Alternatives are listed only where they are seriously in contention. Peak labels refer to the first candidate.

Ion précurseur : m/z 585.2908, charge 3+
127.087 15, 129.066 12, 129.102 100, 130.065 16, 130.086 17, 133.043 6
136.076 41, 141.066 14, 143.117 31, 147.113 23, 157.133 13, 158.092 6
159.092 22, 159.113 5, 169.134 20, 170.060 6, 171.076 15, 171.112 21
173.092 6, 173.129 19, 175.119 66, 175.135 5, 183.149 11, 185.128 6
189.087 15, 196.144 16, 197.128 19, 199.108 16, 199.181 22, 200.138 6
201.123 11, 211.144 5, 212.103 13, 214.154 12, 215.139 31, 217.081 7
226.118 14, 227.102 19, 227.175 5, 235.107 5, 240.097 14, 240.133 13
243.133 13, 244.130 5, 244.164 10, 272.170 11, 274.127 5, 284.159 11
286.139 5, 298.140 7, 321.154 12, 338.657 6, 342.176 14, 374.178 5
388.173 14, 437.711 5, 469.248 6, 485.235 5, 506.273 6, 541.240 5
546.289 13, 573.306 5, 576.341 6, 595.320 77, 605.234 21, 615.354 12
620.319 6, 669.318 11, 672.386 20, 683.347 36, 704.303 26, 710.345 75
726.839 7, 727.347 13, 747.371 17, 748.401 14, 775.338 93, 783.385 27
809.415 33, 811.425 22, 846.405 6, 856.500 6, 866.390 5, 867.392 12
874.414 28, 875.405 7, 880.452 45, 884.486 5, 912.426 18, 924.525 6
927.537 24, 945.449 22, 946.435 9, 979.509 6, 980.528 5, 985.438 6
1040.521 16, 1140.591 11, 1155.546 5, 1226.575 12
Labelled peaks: 175.119 y(1) +R, 595.320 y(5), 710.345 y(6) +D, 809.415 y(7) +V, 880.452 y(8) +A, 979.509 y(9) +V, 605.234 b(5), 704.303 b(6) +V, 775.338 b(7) +A, 388.173 b(7)^2+, 874.414 b(8) +V, 437.711 b(8)^2+, 945.449 b(9) +A, 158.092 y(1)-17, 321.154 y(2)-17, 141.066 b(2)-64, 541.240 b(5)-64, 286.139 internal DVA, 136.076 imm(Y)
Match: M[Oxidation]GREDVAVAVDGSLYR (confident)
Calculated monoisotopic mass: 1752.8465 Da
Precursor error: +2.3 ppm
Bond coverage: 8 of 15
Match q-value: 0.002
Neutral mass: 1752.851 Da
Residues whose order the peaks leave open: M1-D5, G12-Y15
Likely co-fragmented peptide: STLPEADKEYNSIMR/3 at m/z 585.29, with 189.087 b(2), 506.273 y(4), 620.319 y(5), 783.385 y(6), 912.426 y(7), 1040.521 y(8), 1155.546 y(9), 1226.575 y(10)

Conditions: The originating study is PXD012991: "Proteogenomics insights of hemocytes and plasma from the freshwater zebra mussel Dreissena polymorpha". The analysed material came from Dreissena polymorpha. Digestion enzyme: trypsin. Which instrument? Q Exactive.